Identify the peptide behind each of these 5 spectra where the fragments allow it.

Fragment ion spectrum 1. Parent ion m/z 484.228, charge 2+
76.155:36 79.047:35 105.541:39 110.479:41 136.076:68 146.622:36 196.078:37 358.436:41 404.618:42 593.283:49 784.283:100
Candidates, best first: no reliable match
Observed mass: 966.441 Da

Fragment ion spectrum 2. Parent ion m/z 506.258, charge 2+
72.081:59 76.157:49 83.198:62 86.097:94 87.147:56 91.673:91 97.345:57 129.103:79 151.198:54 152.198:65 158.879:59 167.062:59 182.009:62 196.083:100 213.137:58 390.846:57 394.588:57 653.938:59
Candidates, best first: none found
Observed mass: 1010.501 Da

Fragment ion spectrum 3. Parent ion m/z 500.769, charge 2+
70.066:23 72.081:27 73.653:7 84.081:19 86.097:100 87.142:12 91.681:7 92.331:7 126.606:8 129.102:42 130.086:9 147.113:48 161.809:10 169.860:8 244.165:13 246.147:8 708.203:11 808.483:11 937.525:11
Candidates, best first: none found
Observed mass: 999.523 Da

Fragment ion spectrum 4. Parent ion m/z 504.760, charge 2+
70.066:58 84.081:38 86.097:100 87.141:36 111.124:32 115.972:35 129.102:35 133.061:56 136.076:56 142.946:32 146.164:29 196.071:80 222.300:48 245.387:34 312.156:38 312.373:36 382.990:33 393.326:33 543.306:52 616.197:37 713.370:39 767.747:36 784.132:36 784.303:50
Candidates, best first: not identified
Observed mass: 1007.505 Da

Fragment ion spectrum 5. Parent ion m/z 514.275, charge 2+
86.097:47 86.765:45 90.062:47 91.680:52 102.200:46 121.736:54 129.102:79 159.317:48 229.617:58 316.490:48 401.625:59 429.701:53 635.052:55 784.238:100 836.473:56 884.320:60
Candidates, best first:
1. KGP(ox)IGPEGEK (0.15)
2. KGPIGP(ox)EGEK (0.15)
Same sequence; the site is what is uncertain.
Observed mass: 1026.535 Da
Labelled peaks (first sequence): 129.102 is y1-H2O, 86.097 is immonium L/I

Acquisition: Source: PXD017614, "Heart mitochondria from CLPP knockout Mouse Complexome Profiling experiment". Biological source: Mus musculus. Protease for the digest: trypsin. Tandem mass spectra were obtained on Q Exactive. Charge deconvolution was applied to those fragments whose charge was readable.